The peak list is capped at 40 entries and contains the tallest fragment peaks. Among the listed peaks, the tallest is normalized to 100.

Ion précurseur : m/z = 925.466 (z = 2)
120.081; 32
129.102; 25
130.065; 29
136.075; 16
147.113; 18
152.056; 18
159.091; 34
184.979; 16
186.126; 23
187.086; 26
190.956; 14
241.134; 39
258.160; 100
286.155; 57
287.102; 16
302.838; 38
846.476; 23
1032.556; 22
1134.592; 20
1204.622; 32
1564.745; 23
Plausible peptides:
1. WVMTQATGEARPIFDK, 90%
Share of listed intensity explained: 55%; Cleavages seen: 5 of 15; Protein: 2',3'-cyclic-nucleotide 2'-phosphodiesterase/3'-nucleotidase (cpdB, B4F2Y1); Residues: 311-326; Taxon: Proteus mirabilis; Precursor neutral mass: 1848.917 Da; Residues the ladder does not order: W1-V2, M3-Q5, A6-T7, G8-E9, A10-D15
Ion assignments:
m/z 147.113: y1
m/z 846.476: y7
m/z 1032.556: y9
m/z 1204.622: y11
m/z 286.155: b2
m/z 129.102: y1-H2O
m/z 258.160: a2
m/z 120.081: imm F
m/z 159.091: imm W

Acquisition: Species listed for the study: Candida albicans and Proteus mirabilis HI4320. Sample details: strain: HI4320; medium: KBM cell culture medium; treatment: none (unconditioned medium); time: 5 h. Enzymatic digestion was performed using trypsin. Data acquired on Q Exactive HF.